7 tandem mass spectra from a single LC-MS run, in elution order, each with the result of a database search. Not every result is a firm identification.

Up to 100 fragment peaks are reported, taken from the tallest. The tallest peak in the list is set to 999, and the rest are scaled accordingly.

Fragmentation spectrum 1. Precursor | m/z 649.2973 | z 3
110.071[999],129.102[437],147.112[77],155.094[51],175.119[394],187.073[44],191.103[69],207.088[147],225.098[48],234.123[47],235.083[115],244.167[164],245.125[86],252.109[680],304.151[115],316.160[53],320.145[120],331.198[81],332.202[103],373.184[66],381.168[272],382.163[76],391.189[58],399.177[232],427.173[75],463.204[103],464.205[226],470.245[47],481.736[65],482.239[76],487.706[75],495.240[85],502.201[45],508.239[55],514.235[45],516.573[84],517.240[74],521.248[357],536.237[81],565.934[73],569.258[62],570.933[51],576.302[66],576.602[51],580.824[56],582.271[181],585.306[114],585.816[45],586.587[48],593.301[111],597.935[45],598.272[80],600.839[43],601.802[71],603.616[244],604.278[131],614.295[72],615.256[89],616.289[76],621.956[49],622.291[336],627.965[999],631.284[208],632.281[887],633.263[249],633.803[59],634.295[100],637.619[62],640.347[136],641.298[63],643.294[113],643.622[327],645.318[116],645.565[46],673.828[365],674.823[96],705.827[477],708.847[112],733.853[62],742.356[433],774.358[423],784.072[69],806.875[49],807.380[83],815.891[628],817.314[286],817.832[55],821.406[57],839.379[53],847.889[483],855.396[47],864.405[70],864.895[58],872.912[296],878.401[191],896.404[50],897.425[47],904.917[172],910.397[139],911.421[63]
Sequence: HNFHGSPAAHGSM(+15.99)MHRR (prob. 45%); alternatively HNFHGSPAAHGSMM(+15.99)HRR (prob. 40%)
Localization is not certain.
From protein: Large ribosomal subunit protein uL3 (rplC, B2UMU0)
Protein positions: 128-144
Annotated peaks (top candidate): 110.071 Imm-H | 175.119 y1 | 235.083 b2-NH3 | 252.109 b2 | 381.168 b3-H2O | 399.177 b3 | 482.239 y8-CH4SO++ | 508.239 a4 | 514.235 y8++ | 516.573 y14+++ | 521.248 internal PAAHGS | 536.237 b4 | 601.802 y11-CH4SO++ | 627.965 prec-CH4SO+++ | 633.803 y11++ | 643.294 prec-H2O+++ | 643.622 prec-NH3+++ | 673.828 y13-CH4SO++ | 705.827 y13++ | 742.356 y14-CH4SO++ | 774.358 y14++ | 815.891 y15-CH4SO++ | 839.379 y15-NH3++ | 847.889 y15++ | 872.912 y16-CH4SO++ | 896.404 y16-NH3++ | 904.917 y16++

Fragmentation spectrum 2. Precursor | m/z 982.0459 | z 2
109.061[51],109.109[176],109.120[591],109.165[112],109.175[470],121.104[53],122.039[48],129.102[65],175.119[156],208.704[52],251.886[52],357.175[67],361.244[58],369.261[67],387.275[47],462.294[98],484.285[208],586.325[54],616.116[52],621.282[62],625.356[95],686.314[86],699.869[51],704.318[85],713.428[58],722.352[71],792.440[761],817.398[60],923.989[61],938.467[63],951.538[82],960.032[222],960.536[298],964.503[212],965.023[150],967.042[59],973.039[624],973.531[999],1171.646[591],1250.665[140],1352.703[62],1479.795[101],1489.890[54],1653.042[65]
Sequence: VIRDKTPVFDGKMSTLR (prob. 90%)
Modifications: none
Elemental formula: C86H147N25O25S
From protein: Translation initiation factor IF-2 (infB, B2UQQ3)
Protein positions: 624-640
Annotated peaks: 175.119 y1 | 369.261 b3 | 484.285 b4 | 586.325 b10++ | 713.428 b6 | 792.440 y7 | 923.989 y16-NH3++ | 973.039 prec-H2O++ | 973.531 prec-NH3++ | 1171.646 b10 | 1250.665 y11 | 1479.795 y13

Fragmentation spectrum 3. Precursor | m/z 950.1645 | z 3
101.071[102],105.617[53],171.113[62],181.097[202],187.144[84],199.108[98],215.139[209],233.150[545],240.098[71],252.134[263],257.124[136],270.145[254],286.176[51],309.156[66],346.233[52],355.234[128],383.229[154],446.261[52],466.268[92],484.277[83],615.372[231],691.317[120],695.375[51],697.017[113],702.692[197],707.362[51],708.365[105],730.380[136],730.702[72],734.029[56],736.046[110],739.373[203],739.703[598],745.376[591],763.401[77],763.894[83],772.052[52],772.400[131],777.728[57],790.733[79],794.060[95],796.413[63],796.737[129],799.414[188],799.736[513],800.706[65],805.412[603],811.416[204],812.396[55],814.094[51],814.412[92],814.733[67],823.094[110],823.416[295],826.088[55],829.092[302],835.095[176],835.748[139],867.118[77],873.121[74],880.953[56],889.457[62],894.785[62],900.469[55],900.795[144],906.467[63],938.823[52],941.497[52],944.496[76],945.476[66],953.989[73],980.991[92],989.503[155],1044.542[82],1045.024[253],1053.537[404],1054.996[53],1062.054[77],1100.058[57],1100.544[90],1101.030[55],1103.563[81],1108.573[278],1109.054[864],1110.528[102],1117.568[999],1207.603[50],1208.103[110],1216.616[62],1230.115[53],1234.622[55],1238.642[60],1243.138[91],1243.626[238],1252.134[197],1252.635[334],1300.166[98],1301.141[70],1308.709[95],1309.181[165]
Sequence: QQMTKLKVYAGASHPHEAQQPTAITL (prob. 90%)
Modifications: none
Elemental formula: C125H202N36O38S
From protein: Large ribosomal subunit protein uL13 (rplM, B2URH4)
Protein positions: 117-142
Annotated peaks: 101.071 a1 | 171.113 internal PT-CO | 181.097 internal PT-H2O | 199.108 internal PT | 215.139 y2-H2O | 233.150 y2 | 240.098 b2-NH3 | 252.134 internal PTA-H2O | 257.124 b2 | 270.145 internal PTA | 286.176 internal TAI | 309.156 b5++ | 346.233 y3 | 383.229 internal PTAI | 484.277 internal PTAIT | 615.372 y6 | 691.317 internal PHEAQQ | 695.375 b13-NH3++ | 730.380 b6 | 763.401 b14-H2O++ | 763.894 b14-NH3++ | 772.400 b14++ | 880.953 b16-NH3++ | 889.457 b16++ | 944.496 prec-NH3+++ | 945.476 b17-NH3++ | 953.989 b17++ | 980.991 b18-NH3++ | 989.503 b18++ | 1044.542 b19-H2O++ | 1045.024 b19-NH3++ | 1053.537 b19++ | 1108.573 b20-H2O++ | 1109.054 b20-NH3++ | 1117.568 b20++ | 1207.603 b22-H2O++ | 1208.103 b22-NH3++ | 1216.616 b22++ | 1243.138 b23-H2O++ | 1243.626 b23-NH3++ | 1252.134 b23++ | 1252.635 b23++ isotope | 1300.166 b24-NH3++

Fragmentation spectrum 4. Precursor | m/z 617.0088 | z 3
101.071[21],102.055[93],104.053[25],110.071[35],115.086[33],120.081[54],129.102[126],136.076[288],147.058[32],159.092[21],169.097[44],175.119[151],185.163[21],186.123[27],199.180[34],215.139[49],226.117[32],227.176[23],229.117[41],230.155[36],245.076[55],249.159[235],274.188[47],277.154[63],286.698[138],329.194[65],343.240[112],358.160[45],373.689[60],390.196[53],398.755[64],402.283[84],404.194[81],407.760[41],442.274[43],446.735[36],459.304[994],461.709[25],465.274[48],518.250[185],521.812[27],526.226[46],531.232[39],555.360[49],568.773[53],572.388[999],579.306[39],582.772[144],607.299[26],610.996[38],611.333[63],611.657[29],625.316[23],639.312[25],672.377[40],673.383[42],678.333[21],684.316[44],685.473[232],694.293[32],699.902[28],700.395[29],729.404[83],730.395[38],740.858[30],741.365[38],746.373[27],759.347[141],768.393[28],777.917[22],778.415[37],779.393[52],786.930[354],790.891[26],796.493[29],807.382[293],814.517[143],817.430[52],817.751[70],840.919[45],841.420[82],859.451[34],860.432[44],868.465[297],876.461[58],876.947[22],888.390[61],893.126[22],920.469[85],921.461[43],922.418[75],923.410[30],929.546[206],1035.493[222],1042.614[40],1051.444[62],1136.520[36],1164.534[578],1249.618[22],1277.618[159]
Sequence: ILLLFDVDFEINKNR (prob. 35%); alternatively IAVDLEIIRTEGFASSK (prob. 10%)
The evidence is split between these peptides.
Annotated peaks (top candidate): 102.055 Imm-E | 120.081 Imm-F | 175.119 y1 | 199.180 a2 | 227.176 b2 | 611.333 prec-NH3+++ | 625.316 y10++ | 746.373 y12-H2O++ | 796.493 b7-H2O | 814.517 b7 | 859.451 y14-H2O++ | 868.465 y14++ | 929.546 b8 | 1249.618 y10

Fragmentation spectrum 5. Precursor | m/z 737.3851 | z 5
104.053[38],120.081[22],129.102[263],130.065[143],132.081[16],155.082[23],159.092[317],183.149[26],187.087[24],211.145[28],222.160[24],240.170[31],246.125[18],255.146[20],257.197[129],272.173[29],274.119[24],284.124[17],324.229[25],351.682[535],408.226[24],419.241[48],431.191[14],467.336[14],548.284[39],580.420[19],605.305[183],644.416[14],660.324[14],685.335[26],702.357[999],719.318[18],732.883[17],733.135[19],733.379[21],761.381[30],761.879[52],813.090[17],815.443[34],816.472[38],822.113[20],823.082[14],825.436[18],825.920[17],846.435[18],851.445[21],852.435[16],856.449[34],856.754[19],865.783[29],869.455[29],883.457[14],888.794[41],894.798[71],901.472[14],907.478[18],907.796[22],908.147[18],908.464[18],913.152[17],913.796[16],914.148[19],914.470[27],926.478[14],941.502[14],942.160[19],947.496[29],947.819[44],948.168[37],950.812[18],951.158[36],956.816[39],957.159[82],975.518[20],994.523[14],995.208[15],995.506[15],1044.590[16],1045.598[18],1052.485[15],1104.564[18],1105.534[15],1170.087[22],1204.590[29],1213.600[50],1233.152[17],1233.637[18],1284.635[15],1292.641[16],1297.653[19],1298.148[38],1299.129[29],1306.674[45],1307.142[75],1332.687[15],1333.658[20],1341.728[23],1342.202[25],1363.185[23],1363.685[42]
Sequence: KKPILWYDINKSYYHKGETVMSWLPGEFPR (prob. 90%)
Modifications: none
Elemental formula: C175H256N42O44S
From protein: beta-N-acetylhexosaminidase (Amuc_1032, B2UQX3)
Protein positions: 324-353
Annotated peaks: 104.053 Imm-M | 120.081 Imm-F | 129.102 b2++ | 155.082 internal PG | 159.092 Imm-W | 183.149 internal PI-CO | 211.145 internal PI | 240.170 b2-NH3 | 246.125 internal SW-CO | 255.146 y2-NH3 | 257.197 b2 | 272.173 y2 | 274.119 internal SW | 284.124 internal PGE | 324.229 internal PIL | 351.682 y6++ | 408.226 y7++ | 419.241 y3 | 431.191 internal PGEF | 467.336 b4 | 548.284 y4 | 580.420 b5 | 605.305 y5 | 685.335 y6-NH3 | 702.357 y6 | 815.443 y7 | 822.113 b20+++ | 865.783 b21+++ | 894.798 b22+++ | 956.816 b23+++ | 957.159 b23+++ isotope | 975.518 b15++ | 994.523 b24+++ | 1044.590 b8 | 1045.598 b8 isotope | 1332.687 b22-H2O++

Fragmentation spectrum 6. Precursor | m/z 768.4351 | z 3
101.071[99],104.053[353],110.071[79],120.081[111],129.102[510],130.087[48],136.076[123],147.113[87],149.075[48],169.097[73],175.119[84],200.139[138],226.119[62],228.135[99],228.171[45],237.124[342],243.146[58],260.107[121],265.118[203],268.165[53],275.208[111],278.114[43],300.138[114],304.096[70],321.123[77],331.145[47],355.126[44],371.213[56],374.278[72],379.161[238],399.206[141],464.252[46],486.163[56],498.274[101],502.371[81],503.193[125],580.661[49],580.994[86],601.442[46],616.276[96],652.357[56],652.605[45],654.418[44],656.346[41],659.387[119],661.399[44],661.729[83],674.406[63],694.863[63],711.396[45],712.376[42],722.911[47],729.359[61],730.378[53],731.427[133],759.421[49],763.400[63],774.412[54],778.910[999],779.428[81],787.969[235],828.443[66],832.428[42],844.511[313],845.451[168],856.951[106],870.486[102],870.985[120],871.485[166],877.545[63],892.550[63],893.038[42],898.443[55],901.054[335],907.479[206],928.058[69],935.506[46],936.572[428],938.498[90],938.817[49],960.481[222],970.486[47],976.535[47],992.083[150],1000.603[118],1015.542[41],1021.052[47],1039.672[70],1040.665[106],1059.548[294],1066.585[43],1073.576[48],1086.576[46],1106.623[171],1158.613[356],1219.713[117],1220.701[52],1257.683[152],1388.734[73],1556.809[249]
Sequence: GDMQALLLNKINDEFVKVKK (prob. 99%)
Modifications: none
Elemental formula: C103H175N27O30S
From protein: Hyalurononglucosaminidase (Amuc_0052, B2ULA9)
Protein positions: 249-268
Annotated peaks: 101.071 Imm-Q | 104.053 Imm-M | 120.081 Imm-F | 129.102 y1-H2O | 130.087 y1-NH3 | 147.113 y1 | 275.208 y2 | 304.096 b3 | 331.145 internal MQA | 374.278 y3 | 486.163 b5-NH3 | 502.371 y4 | 503.193 b5 | 601.442 y5 | 616.276 b6 | 674.406 y11++ | 722.911 y12-NH3++ | 729.359 b7 | 731.427 y12++ | 787.969 y13++ | 844.511 y14++ | 877.545 y7 | 892.550 y15-NH3++ | 901.054 y15++ | 928.058 y16-NH3++ | 936.572 y16++ | 992.083 y17-NH3++ | 1000.603 y17++ | 1066.585 b10-H2O | 1106.623 y9 | 1219.713 y10
Likely also present: TYNITGVPAMVVVDADGKELGR, 3+, precursor 769.07. Ions: 175.119 y1 | 265.118 b2 | 379.161 b3 | 659.387 y6 | 774.412 y7 | 845.451 y8 | 960.481 y9 | 1059.548 y10 | 1158.613 y11 | 1257.683 y12 | 1556.809 y15

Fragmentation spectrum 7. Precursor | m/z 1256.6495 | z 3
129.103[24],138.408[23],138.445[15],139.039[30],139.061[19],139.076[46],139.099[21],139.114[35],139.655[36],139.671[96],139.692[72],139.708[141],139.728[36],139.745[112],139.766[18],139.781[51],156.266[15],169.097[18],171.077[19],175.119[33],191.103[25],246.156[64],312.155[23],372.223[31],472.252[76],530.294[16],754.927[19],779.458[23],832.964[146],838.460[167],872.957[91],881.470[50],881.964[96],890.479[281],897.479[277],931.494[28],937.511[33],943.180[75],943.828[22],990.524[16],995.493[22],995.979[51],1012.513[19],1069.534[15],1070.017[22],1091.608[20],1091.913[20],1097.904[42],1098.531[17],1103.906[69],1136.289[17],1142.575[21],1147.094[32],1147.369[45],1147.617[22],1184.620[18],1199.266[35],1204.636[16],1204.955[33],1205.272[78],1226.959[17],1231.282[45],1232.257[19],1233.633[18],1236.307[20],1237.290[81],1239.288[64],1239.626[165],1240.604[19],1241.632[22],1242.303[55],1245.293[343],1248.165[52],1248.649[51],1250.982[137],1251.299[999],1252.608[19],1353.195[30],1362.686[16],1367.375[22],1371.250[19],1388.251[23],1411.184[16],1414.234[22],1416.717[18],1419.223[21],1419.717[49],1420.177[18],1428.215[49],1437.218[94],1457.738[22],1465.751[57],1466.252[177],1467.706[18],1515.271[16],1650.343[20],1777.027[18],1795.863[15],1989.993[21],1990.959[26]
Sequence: VIAPWRDPEFRQQFPGRTEMIAYAESHGIPIR (prob. 60%)
Annotated peaks: 175.119 y1 | 779.458 y7 | 838.460 b7 | 890.479 y8-H2O | 990.524 y18-H2O++ | 1142.575 y10 | 1147.094 b19-H2O++ | 1250.982 prec-NH3+++ | 1457.738 y13 | 1465.751 y25++ | 1466.252 y25++ isotope

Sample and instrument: Organism: Akkermansia muciniphila ATCC BAA-835. Experimental condition: strain: MucT (ATCC BAA-835); material: cells; medium: basal medium; treatment: vehicle control; time: 12 h. Protein digestion was performed with trypsin. Setup: Orbitrap Exploris 480, HCD.